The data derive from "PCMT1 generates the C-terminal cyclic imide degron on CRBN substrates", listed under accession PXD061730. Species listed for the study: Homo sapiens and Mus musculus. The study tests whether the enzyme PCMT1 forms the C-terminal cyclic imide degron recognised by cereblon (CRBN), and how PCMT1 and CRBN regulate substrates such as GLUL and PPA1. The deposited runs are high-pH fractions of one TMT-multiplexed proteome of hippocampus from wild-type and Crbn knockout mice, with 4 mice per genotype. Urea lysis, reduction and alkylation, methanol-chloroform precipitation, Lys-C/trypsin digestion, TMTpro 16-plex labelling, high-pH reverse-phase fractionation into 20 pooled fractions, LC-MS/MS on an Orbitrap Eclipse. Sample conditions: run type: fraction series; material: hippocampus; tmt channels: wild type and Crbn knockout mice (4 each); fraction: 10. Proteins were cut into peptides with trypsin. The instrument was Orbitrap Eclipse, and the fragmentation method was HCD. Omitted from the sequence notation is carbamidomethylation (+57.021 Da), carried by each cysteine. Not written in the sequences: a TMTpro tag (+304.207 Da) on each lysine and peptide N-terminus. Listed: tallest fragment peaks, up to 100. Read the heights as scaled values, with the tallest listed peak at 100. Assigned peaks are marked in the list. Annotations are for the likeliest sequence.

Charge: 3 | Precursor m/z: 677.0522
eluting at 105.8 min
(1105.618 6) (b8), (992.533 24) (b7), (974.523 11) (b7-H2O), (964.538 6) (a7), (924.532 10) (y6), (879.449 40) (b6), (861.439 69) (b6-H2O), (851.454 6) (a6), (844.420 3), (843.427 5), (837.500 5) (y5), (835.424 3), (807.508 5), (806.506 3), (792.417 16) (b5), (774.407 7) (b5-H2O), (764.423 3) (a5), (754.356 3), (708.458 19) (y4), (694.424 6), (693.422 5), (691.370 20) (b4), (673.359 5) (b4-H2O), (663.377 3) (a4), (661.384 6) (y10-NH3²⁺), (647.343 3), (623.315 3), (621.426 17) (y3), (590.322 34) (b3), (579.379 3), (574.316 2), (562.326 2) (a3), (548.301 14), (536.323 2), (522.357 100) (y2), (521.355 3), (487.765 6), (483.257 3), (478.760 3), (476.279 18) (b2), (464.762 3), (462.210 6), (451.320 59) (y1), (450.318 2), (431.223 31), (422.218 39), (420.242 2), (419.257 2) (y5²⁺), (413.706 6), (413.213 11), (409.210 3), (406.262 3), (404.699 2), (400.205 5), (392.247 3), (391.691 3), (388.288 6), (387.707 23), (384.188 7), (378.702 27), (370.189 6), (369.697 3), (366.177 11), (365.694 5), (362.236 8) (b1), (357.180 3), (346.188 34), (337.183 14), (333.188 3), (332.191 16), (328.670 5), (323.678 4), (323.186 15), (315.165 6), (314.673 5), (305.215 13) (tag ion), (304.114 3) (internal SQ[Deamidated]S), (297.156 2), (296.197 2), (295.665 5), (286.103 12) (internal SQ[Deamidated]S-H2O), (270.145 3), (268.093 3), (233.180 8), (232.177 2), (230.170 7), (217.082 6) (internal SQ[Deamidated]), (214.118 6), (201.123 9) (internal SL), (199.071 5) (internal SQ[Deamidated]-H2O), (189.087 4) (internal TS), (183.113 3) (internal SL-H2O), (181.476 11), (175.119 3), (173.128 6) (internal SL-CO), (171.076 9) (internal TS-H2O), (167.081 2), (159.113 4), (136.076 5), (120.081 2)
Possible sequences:
  GNNTTSLLSQ[Deamidated]SVAK (confident)
Mods: deamidation on Q10 | Chemical formula: C74[13C]14H151N19[15N]4O30 | Calculated mass: 2028.1348 Da | Mass error: -0.0 ppm | Matched intensity: 56% | Backbone bonds with an ion: 13 of 13 | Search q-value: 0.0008 | From protein: Cytochrome b-c1 complex subunit 2, mitochondrial (Uqcrc2, Q9DB77) | Protein positions: 302-315 | Precursor neutral mass: 2028.135 Da | Residues whose order the peaks leave open: none